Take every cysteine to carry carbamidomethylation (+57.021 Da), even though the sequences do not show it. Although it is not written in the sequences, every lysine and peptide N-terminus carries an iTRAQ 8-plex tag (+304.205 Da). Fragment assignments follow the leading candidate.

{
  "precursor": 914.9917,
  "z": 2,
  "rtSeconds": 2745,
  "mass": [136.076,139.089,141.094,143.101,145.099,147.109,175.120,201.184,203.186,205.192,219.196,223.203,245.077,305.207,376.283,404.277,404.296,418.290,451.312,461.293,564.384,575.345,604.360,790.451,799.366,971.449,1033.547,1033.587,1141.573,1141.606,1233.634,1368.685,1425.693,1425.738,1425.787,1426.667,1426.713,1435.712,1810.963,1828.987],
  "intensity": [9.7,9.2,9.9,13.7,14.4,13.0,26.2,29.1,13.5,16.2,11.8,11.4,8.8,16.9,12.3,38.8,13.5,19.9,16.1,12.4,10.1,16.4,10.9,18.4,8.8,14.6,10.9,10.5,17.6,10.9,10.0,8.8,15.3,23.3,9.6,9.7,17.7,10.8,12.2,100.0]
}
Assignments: {"y1": 175.12, "a1": 376.28, "b1": 404.28, "b2": 461.29, "b3": 575.35, "y6": 799.37, "y8": 971.45, "y10": 1141.57, "y12": 1368.69, "y13": 1425.69}
Proposed sequence: VGNLGLATSFFNER
P(correct): 0.99
Calculated mass: 1827.9786 Da; Intensity explained: 26%; Bond coverage: 7 of 13; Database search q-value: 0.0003; Measured neutral mass: 1827.969 Da

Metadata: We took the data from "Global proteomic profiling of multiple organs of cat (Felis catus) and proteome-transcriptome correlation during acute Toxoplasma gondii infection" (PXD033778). Sample: Felis catus. The proteins underwent trypsin digestion. The instrument used was TripleTOF 5600.